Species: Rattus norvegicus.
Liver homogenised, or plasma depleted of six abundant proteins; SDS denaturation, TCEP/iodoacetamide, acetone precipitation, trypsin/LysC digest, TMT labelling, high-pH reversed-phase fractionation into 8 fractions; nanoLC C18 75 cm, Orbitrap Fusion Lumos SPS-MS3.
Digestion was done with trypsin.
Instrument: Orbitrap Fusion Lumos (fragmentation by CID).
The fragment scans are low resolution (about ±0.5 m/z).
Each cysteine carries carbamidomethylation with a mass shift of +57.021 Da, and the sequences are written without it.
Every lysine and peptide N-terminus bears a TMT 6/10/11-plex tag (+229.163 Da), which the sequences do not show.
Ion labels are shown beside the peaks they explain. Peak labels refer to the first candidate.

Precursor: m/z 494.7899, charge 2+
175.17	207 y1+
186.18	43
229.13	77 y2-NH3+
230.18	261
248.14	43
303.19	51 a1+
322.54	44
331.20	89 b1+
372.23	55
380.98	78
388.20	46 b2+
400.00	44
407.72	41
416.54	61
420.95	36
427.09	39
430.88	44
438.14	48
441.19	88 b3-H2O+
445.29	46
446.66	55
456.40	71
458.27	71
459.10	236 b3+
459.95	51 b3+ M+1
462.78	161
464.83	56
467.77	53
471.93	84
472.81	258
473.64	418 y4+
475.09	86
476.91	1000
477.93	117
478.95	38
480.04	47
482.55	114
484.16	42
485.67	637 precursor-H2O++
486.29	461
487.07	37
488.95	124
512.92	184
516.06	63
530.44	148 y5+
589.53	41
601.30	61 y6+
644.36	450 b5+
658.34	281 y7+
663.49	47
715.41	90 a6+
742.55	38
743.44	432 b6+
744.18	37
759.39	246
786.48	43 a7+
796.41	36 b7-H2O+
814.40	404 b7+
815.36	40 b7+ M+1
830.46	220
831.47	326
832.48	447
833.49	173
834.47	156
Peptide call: TGAGQVAR
Est. probability: 0.99
Elemental formula: C38[13C]4H74N13[15N]O13 | Calculated mass: 987.5664 Da | Share of listed intensity explained: 40% | Protein's organism: Rattus norvegicus | Order taken from the database: none